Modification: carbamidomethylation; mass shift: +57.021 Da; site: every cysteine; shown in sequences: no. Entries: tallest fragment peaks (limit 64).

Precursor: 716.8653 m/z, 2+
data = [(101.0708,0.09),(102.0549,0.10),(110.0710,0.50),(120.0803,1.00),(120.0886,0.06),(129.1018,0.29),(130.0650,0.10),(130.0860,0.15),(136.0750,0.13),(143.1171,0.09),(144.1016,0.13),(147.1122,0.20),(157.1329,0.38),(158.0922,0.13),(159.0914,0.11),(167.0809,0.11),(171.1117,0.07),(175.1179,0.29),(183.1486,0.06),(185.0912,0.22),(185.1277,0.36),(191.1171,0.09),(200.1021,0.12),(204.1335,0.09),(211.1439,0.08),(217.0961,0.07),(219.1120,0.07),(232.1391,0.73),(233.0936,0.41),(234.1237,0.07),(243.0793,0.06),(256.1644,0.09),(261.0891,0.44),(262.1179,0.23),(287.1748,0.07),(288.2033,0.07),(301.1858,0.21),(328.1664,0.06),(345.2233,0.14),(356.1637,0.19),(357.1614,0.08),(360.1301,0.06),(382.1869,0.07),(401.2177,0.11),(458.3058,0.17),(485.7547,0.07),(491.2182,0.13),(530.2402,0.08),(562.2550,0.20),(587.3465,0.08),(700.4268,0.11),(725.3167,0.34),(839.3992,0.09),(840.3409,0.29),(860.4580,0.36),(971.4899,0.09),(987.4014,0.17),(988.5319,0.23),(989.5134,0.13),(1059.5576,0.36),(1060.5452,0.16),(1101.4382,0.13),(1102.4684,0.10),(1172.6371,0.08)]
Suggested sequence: EMIAQCLELGIR, probability 0.99
Modifications: only the fixed ones | Chemical formula: C60H105N17O19S2 | Bond coverage: 10 of 11 | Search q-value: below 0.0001 | Protein's organism: Nitrospira moscoviensis | Order not shown by the fragments: E1-M2
Matched peaks: imm. Q = 101.0708, a1 = 102.0549, y1-NH3 = 158.0922, y1 = 175.1179, a2 = 233.0936, b2-H2O = 243.0793, b2 = 261.0891, y2 = 288.2033, y3 = 345.2233, b3-H2O = 356.1637, internal AQC = 360.1301, y4 = 458.3058, y8-H2O++ = 485.7547, y5 = 587.3465, y6 = 700.4268, y7 = 860.4580, y8-NH3 = 971.4899, y8 = 988.5319, y9 = 1059.5576, y10 = 1172.6371
Likely co-fragmented peptide: LAFNFDYASGDGR, 2+, precursor 716.82. Ions: b2 = 185.1277, y2 = 232.1391, y5 = 491.2182, y6 = 562.2550, y7 = 725.3167, y8 = 840.3409

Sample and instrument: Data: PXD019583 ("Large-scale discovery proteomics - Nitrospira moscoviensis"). Taxonomy: Nitrospira moscoviensis. Experimental condition: run type: fraction series; strain: M-1; genome: NZ_CP011801.1; material: cells; medium: NOB mineral salts medium with nitrite; setting: membrane bioreactor, steady state; extract: soluble protein fraction, high pH reversed-phase fractionated; fraction: high pH fraction 8. Proteolysis was carried out with trypsin. The peptides were measured on Q Exactive.